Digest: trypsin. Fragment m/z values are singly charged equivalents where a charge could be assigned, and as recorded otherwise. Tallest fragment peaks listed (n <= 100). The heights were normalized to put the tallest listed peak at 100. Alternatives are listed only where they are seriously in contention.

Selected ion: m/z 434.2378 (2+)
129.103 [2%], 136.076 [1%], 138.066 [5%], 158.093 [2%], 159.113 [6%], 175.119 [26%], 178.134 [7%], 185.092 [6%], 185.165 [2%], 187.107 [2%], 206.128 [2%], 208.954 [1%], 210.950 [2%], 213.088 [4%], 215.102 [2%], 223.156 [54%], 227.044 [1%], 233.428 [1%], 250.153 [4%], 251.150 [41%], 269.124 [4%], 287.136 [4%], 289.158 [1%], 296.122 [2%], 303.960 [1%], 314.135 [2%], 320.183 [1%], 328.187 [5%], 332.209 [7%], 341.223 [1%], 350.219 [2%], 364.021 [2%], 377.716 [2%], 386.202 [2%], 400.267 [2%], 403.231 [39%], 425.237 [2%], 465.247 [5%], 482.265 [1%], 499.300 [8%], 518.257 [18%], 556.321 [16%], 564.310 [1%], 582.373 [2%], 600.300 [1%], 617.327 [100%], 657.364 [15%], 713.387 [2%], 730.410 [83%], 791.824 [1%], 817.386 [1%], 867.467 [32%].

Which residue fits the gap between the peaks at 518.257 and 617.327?
Measured gap 99.070 versus residue mass 99.068: a match to valine (V).

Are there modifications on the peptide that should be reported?
No, none to report.

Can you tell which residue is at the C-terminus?
It is arginine (R).

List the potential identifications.
HLVDVER, 99%

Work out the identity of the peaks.
175.119: y_1
403.231: y_3
518.257: y_4
617.327: y_5
730.410: y_6
251.150: b_2
350.219: b_3
465.247: b_4
564.310: b_5
158.093: y_1-NH3
287.136: y_2-NH3
386.202: y_3-NH3
600.300: y_5-NH3
713.387: y_6-NH3
332.209: b_3-H2O
223.156: a_2
425.237: precursor-H2O++
867.467: precursor
187.107: internal VD-CO
215.102: internal VD
328.187: internal LVD

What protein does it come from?
Spectrin beta chain, non-erythrocytic 1 (LOC118278469, A0A9R0E5Y1, Spodoptera frugiperda), residues 571 to 577; number of other genes with the same peptide: 1.

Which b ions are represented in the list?
b2, b3, b4 and b5.

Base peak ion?
What appears at m/z 617.327 is y_5, namely the last 5 residues (VDVER), charge 1+.